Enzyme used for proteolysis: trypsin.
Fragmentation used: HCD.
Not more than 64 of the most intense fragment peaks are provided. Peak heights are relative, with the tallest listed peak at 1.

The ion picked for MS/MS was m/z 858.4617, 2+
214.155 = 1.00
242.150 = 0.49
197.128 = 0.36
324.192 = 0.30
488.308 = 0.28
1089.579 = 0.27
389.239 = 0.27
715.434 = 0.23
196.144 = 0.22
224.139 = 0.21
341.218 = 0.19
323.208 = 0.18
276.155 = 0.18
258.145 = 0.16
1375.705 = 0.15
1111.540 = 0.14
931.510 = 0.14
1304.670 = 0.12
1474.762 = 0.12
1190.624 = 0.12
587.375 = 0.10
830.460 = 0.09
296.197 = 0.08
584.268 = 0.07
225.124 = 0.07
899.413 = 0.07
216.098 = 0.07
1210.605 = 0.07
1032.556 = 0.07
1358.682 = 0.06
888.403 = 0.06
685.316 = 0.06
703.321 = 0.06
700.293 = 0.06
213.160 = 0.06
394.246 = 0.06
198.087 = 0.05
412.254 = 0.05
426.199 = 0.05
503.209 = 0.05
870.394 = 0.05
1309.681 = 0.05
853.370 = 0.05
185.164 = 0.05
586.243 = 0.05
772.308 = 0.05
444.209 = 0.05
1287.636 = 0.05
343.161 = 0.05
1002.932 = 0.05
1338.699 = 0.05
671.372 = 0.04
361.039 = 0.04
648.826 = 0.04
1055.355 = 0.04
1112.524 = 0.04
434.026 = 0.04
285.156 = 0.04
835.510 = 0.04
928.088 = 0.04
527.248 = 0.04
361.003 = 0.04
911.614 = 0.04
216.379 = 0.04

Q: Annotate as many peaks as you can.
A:
m/z 276.16: y2
m/z 389.24: y3
m/z 488.31: y4
m/z 587.38: y5
m/z 715.43: y7
m/z 830.46: y8
m/z 931.51: y9
m/z 1032.56: y10
m/z 1089.58: y11
m/z 1190.62: y12
m/z 1304.67: y13
m/z 1375.71: y14
m/z 1474.76: y15
m/z 242.15: b2
m/z 341.22: b3
m/z 412.25: b4
m/z 258.15: y2-H2O
m/z 1287.64: y13-NH3
m/z 1358.68: y14-NH3
m/z 224.14: b2-H2O
m/z 225.12: b2-NH3
m/z 323.21: b3-H2O
m/z 324.19: b3-NH3
m/z 394.25: b4-H2O
m/z 1111.54: b12-H2O
m/z 1112.52: b12-NH3
m/z 1210.61: b13-H2O
m/z 1309.68: b14-H2O
m/z 214.16: a2
m/z 185.16: internal IV-CO
m/z 198.09: internal NT-H2O
m/z 213.16: internal IV
m/z 216.10: internal NT
m/z 285.16: internal VAN
m/z 343.16: internal DGAV

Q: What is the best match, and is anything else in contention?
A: QIVANTGTTDGAVVLEK
Est. probability: 99%
Other possibilities: none found

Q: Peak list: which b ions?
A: b2, b3 and b4.

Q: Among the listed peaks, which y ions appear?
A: y2, y3, y4, y5, y7, y8, y9, y10, y11, y12, y13, y14 and y15.

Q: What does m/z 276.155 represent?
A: The peak at m/z 276.155 comes from y2, that is, the last 2 residues (EK), charge 1+.

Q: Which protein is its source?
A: Chaperonin GroEL (groEL, Q8KF02), residues 453 to 469.